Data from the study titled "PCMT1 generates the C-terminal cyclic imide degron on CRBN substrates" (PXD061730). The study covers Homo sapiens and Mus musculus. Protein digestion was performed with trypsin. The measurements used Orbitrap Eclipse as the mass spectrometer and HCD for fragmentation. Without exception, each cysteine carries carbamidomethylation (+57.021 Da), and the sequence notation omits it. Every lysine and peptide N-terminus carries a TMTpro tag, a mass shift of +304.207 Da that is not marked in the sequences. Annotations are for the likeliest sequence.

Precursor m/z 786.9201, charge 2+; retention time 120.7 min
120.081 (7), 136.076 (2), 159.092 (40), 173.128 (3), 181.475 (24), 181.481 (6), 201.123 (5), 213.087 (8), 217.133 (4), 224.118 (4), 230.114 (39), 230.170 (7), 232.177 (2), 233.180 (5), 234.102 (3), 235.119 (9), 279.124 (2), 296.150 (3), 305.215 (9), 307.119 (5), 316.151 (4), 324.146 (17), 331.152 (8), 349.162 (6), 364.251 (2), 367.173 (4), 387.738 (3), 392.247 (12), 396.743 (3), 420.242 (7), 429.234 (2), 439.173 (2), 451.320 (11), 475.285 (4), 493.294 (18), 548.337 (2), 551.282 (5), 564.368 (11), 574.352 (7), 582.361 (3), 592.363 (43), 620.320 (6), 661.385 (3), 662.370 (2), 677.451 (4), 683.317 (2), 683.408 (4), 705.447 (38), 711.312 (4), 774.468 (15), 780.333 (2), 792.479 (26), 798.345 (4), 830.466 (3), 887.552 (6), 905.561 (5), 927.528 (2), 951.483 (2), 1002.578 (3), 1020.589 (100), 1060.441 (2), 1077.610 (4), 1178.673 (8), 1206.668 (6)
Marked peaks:
- 230.114: y2
- 367.173: y3
- 392.247: b1
- 493.294: b2
- 592.363: b3
- 705.447: b4
- 792.479: b5
- 905.561: b6
- 1020.589: b7
- 1206.668: b8
- 213.087: y2-NH3
- 349.162: y3-H2O
- 475.285: b2-H2O
- 574.352: b3-H2O
- 774.468: b5-H2O
- 887.552: b6-H2O
- 1002.578: b7-H2O
- 364.251: a1
- 564.368: a3
- 677.451: a4
- 1178.673: a8
- 173.128: TV-CO internal
- 201.123: TV internal
- 235.119: HP internal
- 296.150: WH-CO internal
- 316.151: SLD internal
- 324.146: WH internal
- 429.234: LSLD internal
- 439.173: DWH internal
- 159.092: imm. W
- 305.215: tag ion
First choice: STVLSLDWHPN
Match confidence: 0.99
Modified residues: only the fixed ones
Molecular formula: C65[13C]7H110N16[15N]2O21
Calculated monoisotopic mass: 1571.8268 Da
Mass error: -0.8 ppm
Backbone bonds with an ion: 9 of 10
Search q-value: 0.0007
Neutral mass: 1571.826 Da
Residues whose order the peaks leave open: P10-N11